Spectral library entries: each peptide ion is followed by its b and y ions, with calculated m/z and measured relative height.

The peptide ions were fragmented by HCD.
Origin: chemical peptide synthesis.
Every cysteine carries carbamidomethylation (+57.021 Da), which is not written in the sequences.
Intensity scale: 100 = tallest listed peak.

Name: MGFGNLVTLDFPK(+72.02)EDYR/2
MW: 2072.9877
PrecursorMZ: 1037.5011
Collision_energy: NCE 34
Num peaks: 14
175.119 29 y_1
189.069 8 b_2
336.138 5 b_3
338.182 85 y_2
453.209 9 y_3
507.202 6 b_5
620.286 12 b_6
879.421 54 y_6
1026.489 100 y_7
1141.516 30 y_8
1254.600 38 y_9
1355.648 84 y_10
1454.716 39 y_11
1567.800 9 y_12

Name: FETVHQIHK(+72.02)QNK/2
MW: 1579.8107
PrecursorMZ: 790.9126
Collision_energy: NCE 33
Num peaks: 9
277.118 77 b_2
378.166 78 b_3
552.799 96 y_8(2+)
652.857 68 y_10(2+)
726.389 70 y_5
742.352 70 b_6
855.436 100 b_7
967.532 58 y_7
1104.591 98 y_8

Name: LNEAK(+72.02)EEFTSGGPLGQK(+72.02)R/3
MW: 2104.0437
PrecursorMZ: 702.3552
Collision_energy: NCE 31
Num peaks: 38
175.119 74 y_1
228.134 42 b_2
280.661 3 y_4(2+)
357.177 27 b_3
375.235 11 y_2
385.730 62 y_6(2+)
414.240 20 y_7(2+)
428.214 12 b_4
442.751 8 y_8(2+)
443.711 6 b_7(2+)
486.267 11 y_9(2+)
503.294 8 y_3
560.315 100 y_4
567.769 5 b_9(2+)
610.325 1 y_11(2+)
628.330 19 b_5
668.307 6 b_12(2+)
673.399 35 y_5
674.846 2 y_12(2+)
739.368 3 y_13(2+)
757.373 10 b_6
770.452 57 y_6
773.375 5 b_14(2+)
801.886 1 b_15(2+)
827.473 32 y_7
839.426 2 y_14(2+)
884.495 40 y_8
886.415 18 b_7
965.973 2 b_17(2+)
971.527 34 y_9
1033.484 9 b_8
1072.575 15 y_10
1134.531 2 b_9
1219.643 4 y_11
1221.563 1 b_10
1278.585 1 b_11
1335.606 3 b_12
1477.728 5 y_13

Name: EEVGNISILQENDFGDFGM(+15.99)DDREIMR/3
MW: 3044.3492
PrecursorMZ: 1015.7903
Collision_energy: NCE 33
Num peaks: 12
175.119 85 y_1
259.092 100 b_2
419.243 28 y_3
529.225 23 b_5
643.287 41 y_10(2+)
704.387 38 y_5
729.311 28 y_12(2+)
802.845 59 y_13(2+)
819.414 29 y_6
1102.473 75 y_18(2+)
1202.531 92 y_20(2+)
1285.566 28 y_10